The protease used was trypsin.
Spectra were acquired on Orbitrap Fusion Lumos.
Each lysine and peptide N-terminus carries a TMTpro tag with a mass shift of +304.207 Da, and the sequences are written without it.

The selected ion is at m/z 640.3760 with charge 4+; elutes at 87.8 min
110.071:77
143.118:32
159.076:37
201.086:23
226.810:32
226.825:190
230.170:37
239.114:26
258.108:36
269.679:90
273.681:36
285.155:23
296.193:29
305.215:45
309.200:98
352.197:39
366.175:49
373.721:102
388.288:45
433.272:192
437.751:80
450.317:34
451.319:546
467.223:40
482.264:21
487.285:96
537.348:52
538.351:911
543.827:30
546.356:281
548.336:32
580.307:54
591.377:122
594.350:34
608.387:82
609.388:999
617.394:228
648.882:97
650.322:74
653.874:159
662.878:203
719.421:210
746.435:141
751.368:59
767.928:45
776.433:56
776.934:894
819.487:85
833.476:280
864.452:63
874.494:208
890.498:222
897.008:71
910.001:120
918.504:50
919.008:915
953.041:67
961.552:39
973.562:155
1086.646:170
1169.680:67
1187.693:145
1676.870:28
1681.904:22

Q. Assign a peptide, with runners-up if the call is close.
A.
  QLAEQVLTHLDLNGIASK (near certain, 99%)

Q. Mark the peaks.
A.
110.07,imm H
159.08,internal AS
201.09,internal AE
239.11,internal TH
258.11,internal EQ
269.68,y2^2
285.16,internal LNG
296.19,y3-H2O^2
305.22,tag ion
352.20,internal LTH
366.18,internal HLD
433.27,b1
451.32,y1
467.22,internal THLD
538.35,y2
546.36,b2
591.38,y3-H2O
609.39,y3
617.39,b3
653.87,b9-H2O^2
662.88,b9^2
719.42,b10^2
746.44,b4
767.93,b11-H2O^2
776.93,b11^2
833.48,b12^2
874.49,b5
890.50,b13^2
910.00,b14-H2O^2
919.01,b14^2
973.56,b6
1086.65,b7
1169.68,b8-H2O
1187.69,b8

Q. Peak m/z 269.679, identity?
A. m/z 269.679 is assigned as y2^2, that is, the last 2 residues (SK), charge 2+.

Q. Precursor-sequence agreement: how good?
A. The deviation from the calculated m/z of 640.3754 is +0.9 ppm.

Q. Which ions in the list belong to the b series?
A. b1, b2, b3, b4, b5, b6, b7, b8, b9, b10, b11, b12, b13 and b14.

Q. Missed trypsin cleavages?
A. No.